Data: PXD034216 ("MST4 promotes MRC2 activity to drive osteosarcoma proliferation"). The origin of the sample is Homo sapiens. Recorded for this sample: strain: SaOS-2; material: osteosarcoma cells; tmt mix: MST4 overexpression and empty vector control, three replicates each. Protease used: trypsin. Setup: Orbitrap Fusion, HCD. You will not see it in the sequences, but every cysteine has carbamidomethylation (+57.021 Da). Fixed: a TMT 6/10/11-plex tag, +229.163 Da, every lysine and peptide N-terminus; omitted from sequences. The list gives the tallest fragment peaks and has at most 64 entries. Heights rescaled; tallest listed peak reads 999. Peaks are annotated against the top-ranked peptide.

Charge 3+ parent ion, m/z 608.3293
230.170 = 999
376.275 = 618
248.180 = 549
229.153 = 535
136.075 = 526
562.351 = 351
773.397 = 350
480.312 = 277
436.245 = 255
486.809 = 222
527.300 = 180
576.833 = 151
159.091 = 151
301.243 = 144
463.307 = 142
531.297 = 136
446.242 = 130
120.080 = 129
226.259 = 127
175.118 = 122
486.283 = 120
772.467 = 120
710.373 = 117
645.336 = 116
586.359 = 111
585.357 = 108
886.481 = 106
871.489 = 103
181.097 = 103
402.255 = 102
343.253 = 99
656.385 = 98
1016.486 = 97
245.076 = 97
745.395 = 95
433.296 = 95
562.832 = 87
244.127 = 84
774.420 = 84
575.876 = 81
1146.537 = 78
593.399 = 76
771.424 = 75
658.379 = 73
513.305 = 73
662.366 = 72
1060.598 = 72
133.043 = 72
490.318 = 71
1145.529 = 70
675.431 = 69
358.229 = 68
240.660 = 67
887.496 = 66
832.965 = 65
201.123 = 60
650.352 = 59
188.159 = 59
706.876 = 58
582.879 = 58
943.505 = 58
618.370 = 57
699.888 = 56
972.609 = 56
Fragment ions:
mz,ion
376.275,y1
463.307,y2
710.373,y4
343.253,b1
480.312,b2
240.660,b2++
593.399,b3
871.489,b5
436.245,b5++
133.043,Imm-C(cam)
136.075,Imm-Y
230.170,cleaved tag
Leading candidate: LHLYDIESCSK
Probability: 0.99
Close rivals: n/a
Modifications: only the fixed ones; Monoisotopic mass: 1821.9701 Da; Precursor mass error: -2.2 ppm; Explained intensity: 35%; Backbone bonds with an ion: 7 of 10; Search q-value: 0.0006; Source protein: Intraflagellar transport protein 172 homolog (IFT172, Q9UG01); Organism: Homo sapiens